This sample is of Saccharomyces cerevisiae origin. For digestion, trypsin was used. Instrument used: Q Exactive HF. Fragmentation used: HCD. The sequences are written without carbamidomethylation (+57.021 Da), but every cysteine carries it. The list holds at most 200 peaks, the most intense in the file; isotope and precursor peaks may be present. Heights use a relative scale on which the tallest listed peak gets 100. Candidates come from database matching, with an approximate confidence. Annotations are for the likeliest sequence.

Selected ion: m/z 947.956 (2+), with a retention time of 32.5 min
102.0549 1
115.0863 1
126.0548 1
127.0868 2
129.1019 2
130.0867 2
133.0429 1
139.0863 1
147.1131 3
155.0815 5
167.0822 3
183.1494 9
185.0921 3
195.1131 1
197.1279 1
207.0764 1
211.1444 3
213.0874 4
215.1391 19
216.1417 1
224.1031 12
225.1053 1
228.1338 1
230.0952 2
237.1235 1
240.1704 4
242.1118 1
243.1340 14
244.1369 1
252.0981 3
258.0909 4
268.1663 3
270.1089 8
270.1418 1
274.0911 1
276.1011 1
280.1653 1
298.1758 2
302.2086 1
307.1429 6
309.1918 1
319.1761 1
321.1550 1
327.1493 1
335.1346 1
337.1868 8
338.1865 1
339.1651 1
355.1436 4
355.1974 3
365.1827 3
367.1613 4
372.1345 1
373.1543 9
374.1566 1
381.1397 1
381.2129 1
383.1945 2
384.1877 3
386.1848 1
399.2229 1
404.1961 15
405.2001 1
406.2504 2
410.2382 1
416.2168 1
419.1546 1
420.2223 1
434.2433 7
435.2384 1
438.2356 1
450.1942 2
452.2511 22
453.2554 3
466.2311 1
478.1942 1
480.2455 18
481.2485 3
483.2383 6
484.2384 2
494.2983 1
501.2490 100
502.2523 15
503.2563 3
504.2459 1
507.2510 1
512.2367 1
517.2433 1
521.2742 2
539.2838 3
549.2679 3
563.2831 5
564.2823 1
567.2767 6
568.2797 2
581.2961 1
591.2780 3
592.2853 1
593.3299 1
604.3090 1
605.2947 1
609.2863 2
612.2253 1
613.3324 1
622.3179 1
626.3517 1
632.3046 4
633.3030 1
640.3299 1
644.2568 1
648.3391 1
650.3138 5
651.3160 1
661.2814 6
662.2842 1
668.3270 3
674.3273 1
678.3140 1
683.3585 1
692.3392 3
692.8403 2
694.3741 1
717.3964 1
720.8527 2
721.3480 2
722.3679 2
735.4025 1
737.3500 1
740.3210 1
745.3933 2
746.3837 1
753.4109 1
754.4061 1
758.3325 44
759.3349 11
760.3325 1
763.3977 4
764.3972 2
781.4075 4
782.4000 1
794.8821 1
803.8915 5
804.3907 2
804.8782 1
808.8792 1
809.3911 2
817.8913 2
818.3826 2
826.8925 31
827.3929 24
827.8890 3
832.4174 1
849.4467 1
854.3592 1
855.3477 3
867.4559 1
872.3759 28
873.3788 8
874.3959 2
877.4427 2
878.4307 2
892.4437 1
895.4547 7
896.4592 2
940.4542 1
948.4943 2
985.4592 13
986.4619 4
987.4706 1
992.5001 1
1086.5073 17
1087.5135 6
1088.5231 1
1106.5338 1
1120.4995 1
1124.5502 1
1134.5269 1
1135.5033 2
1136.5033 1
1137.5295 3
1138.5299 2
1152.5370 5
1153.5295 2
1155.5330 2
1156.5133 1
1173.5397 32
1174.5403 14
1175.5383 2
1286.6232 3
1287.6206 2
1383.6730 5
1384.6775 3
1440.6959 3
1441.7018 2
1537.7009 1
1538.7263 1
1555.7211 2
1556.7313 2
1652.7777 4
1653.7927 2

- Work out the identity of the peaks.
  - immonium E, 102.0549
- int(GP-CO), 127.0868
- y1-H2O, 129.1019
- y1-NH3, 130.0867
- immonium C(cam), 133.0429
- y1, 147.1131
- int(GP), 155.0815
- int(PI-CO), 183.1494
- int(PS(fo)-CO), 185.0921
- int(PP), 195.1131
- int(PI), 211.1444
- int(PS(fo)), 213.0874
- a2, 215.1391
- a2 13C, 216.1417
- int(IN), 228.1338
- int(PC-CO), 230.0952
- b2, 243.1340
- b2 13C, 244.1369
- int(PS(fo)G-H2O), 252.0981
- int(PC), 258.0909
- int(GPI), 268.1663
- int(PS(fo)G), 270.1089
- int(PIS-H2O), 280.1653
- int(PIS), 298.1758
- y2, 307.1429
- int(PCP), 355.1436
- int(GPIS), 355.1974
- int(PS(fo)GP), 367.1613
- int(NPC), 372.1345
- int(S(fo)GPI), 383.1945
- y3-H2O, 386.1848
- int(PIST), 399.2229
- y3, 404.1961
- y3 13C, 405.2001
- int(STIN), 416.2168
- int(PS(fo)GPI), 480.2455
- int(PS(fo)GPI) 13C, 481.2485
- y4-H2O, 483.2383
- a5, 484.2384
- y4, 501.2490
- y4 13C, 502.2523
- y4 13C2, 503.2563
- b5, 512.2367
- int(PS(fo)GPIS), 567.2767
- int(PS(fo)GPIS) 13C, 568.2797
- a6, 581.2961
- b6-H2O, 591.2780
- b6-H2O 13C, 592.2853
- b6, 609.2863
- int(PCPPC), 612.2253
- int(PISTIN), 626.3517
- y5-NH3, 644.2568
- y5, 661.2814
- y5 13C, 662.2842
- y12++, 692.3392
- y12++ 13C, 692.8403
- a7, 694.3741
- y13++, 720.8527
- y13++ 13C, 721.3480
- b7, 722.3679
- y6, 758.3325
- y6 13C, 759.3349
- y6 13C2, 760.3325
- y15-H2O++, 817.8913
- y15-NH3++, 818.3826
- y15++, 826.8925
- y15++ 13C, 827.3929
- y15++ 13C2, 827.8890
- y7-NH3, 855.3477
- y7, 872.3759
- y7 13C, 873.3788
- b9-H2O, 892.4437
- y8, 985.4592
- y8 13C, 986.4619
- y8 13C2, 987.4706
- y9, 1086.5073
- y9 13C, 1087.5135
- y9 13C2, 1088.5231
- y10-H2O, 1155.5330
- y10-NH3, 1156.5133
- y10, 1173.5397
- y10 13C, 1174.5403
- y10 13C2, 1175.5383
- y11, 1286.6232
- y11 13C, 1287.6206
- y12, 1383.6730
- y12 13C, 1384.6775
- y13, 1440.6959
- y13 13C, 1441.7018
- y14-H2O, 1537.7009
- y14, 1555.7211
- y14 13C, 1556.7313
- y15, 1652.7777
- y15 13C, 1653.7927

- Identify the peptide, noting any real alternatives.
  LEPS(fo)GPISTINPCPPCK, 0.90

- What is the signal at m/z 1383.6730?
  Ion: y12. m/z: 1383.6730. Corresponds to the last 12 residues (PISTINPCPPCK), charge 1+.

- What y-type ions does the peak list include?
  y1, y2, y3, y4, y5, y6, y7, y8, y9, y10, y11, y12, y13, y14 and y15.

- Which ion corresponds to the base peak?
  That's y4 at m/z 501.2490, in other words the last 4 residues (PPCK), charge 1+.